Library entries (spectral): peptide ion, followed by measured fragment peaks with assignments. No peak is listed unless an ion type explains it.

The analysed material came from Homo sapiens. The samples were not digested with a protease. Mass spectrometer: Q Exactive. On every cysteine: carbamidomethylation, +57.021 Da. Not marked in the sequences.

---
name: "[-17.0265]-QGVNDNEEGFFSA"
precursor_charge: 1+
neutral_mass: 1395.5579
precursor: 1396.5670
peak_mz: [740.284,926.347,909.323,869.327,611.242,852.301,497.199,1073.417,723.258,908.337,382.172,722.273,851.316,594.215,1056.391,1045.425,373.135,657.290,430.157,1055.406,1378.555,244.093,593.231,1220.488,120.081,344.120]
relInt: [1000,407,342,284,239,228,227,205,150,117,112,107,107,101,90,79,75,72,66,51,43,42,41,34,34,33]
assignment: ["b7","b9","b9-NH3","b8","b6","b8-NH3","b5","b10","b7-NH3","b9-H2O","b4","b7-H2O","b8-H2O","b6-NH3","b10-NH3","a10","internal-NEE","y6","internal-NEEG","b10-H2O","prec-H2O","internal-NE","b6-H2O","b11","F immonium","internal-NDN"]
Assignment confidence: 99%

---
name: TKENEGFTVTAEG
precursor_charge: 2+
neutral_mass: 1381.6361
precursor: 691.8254
peak_mz: [187.072,1089.513,201.088,173.093,1006.484,205.082,907.417,102.055,806.369,302.136,889.409,120.081,1178.564,989.460,554.271,173.129,276.120,377.167,988.471,145.098,1107.537,230.150,602.278,201.124,1160.560,258.109,494.737,659.295,445.207,212.139]
relInt: [1000,587,426,403,355,330,290,199,199,197,172,144,143,131,118,118,117,113,113,105,103,92,91,90,90,88,74,72,60,56]
assignment: ["y2-H2O","b10-H2O","internal-AE","internal-TA","b9","y2","b8","E immonium","b7","internal-TAE","b8-H2O","F immonium","b11","b9-NH3","b10++","internal-TV-CO","y3","y4","b9-H2O","internal-TA-CO","b10","b2","b5","internal-TV","b11-H2O","y3-H2O","b9-H2O++","b6","b8-H2O++","b2-H2O"]
Assignment confidence: 99%